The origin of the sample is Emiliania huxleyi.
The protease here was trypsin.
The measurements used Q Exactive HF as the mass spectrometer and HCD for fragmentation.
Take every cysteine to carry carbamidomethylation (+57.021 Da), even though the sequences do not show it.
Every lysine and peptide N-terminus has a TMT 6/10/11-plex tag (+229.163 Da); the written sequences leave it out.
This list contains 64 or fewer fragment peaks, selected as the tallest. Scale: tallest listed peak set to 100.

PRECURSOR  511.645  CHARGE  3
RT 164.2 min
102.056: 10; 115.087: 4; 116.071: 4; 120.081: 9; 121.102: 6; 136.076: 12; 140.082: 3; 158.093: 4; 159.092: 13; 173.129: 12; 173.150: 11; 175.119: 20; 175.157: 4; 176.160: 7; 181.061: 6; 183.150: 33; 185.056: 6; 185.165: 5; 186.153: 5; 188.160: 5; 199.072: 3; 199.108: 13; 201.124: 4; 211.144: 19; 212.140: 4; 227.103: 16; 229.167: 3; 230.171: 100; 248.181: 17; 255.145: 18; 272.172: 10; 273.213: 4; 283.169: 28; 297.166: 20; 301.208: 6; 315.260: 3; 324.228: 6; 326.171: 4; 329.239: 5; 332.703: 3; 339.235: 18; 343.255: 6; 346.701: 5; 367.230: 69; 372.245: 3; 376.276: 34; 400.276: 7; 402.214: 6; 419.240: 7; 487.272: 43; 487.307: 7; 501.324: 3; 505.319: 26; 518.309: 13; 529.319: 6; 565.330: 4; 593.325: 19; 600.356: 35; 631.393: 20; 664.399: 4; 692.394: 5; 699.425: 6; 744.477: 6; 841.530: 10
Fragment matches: y1 +R at 175.119, y2 +P at 272.172, y3 +F at 419.240, y4 +V at 518.309, y5 +L at 631.393, y6 +L at 744.477, y7 +P at 841.530, b1 +H at 367.230, b3 +PE at 593.325, b3²⁺ at 297.166, b4 +V at 692.394, b4²⁺ at 346.701, y1-NH3 at 158.093, y2-NH3 at 255.145, y3-NH3 at 402.214, a1 at 339.235, a3 at 565.330, a4 at 664.399, int PLL at 324.228, int PEV at 326.171, imm. E at 102.056, imm. F at 120.081, intact tag at 230.171
Interpretation: HPEVPLLVFPR [99%]
Modifications: only the fixed ones; Explained intensity: 47%; Bonds covered: 9 of 10